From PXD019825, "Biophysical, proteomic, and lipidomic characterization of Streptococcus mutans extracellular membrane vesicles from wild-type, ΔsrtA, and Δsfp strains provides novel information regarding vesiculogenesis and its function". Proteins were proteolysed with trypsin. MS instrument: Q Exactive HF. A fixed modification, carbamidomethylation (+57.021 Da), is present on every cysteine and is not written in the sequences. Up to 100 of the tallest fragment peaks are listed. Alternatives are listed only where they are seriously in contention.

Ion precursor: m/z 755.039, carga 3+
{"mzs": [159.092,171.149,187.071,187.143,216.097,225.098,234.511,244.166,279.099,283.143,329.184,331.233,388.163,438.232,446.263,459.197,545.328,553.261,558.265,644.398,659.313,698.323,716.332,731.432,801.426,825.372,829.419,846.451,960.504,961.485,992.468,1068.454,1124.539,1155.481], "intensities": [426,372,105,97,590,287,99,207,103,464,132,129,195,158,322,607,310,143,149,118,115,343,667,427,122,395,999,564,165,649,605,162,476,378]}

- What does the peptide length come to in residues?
  A total of 20 residues.

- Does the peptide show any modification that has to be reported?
  Yes, it carries deamidation on N13.

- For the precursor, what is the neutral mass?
  With 1.00728 as the proton mass, (m/z − 1.00728) × 3 = 2262.095 Da.

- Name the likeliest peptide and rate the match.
  * SHYAVTGLYFYDN[Deamidated]SVVDIAK (99%)

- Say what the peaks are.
  829.419 -> b8, 716.332 -> b7, 961.485 -> y9, 459.197 -> b4, 992.468 -> b9, 846.451 -> y8, 1124.539 -> y10, 731.432 -> y7, 698.323 -> b7-H2O, 446.263 -> y4, 545.328 -> y5, 225.098 -> b2, 388.163 -> b3, 558.265 -> b5, 329.184 -> internal AVTG, 331.233 -> y3, 801.426 -> a8, 644.398 -> y6, 659.313 -> b6, 279.099 -> internal YD

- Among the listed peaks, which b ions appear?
  b2, b3, b4, b5, b6, b7, b8 and b9.

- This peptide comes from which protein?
  Glucose-1-phosphate thymidylyltransferase (rmlA, P95778), residues 166 to 185.

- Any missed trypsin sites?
  Missed sites: 0.